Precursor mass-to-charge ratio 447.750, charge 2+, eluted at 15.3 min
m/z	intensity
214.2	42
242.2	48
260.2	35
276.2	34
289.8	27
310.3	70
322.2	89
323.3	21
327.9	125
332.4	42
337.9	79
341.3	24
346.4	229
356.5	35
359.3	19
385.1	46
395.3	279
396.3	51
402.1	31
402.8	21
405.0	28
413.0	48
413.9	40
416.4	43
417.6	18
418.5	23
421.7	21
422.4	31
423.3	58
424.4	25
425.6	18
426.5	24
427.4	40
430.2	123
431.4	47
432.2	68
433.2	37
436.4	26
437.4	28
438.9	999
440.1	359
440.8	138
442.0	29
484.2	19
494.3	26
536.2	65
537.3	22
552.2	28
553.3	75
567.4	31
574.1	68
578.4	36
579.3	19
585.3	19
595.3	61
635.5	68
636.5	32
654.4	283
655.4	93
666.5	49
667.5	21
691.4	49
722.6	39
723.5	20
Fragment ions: 242.2 (b3-H2O), 260.2 (b3), 310.3 (y2), 359.3 (b4), 423.3 (y3), 438.9 (p-H2O^2), 567.4 (b6-H2O), 585.3 (b6), 635.5 (y5), 636.5 (y5 isotope), 722.6 (y6), 723.5 (y6 isotope)
Rank 1: DGSVIIYK (0.98)
Elemental formula: C41H67N9O13
Explained intensity: 30%
Bonds covered: 5 of 7
Protein match: Enoyl-CoA_reductase_-_putative (LINF_250024400, A0A6L0XF70)
Location: 80-87
Species: Leishmania infantum

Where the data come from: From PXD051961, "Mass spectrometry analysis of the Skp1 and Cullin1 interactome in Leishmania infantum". The biological source of the sample is Leishmania infantum. Conditions of this sample: material: promastigote cells; genotype: parental Cas9 T7 (untagged control); treatment: anti-myc pull-down, no bait (control); extract: anti-myc immunoprecipitate, on-bead tryptic digest. The protease used was trypsin. Fragmentation: CID; instrument: LTQ Orbitrap Velos. Fragments were measured at unit resolution, so match them within 0.5 m/z.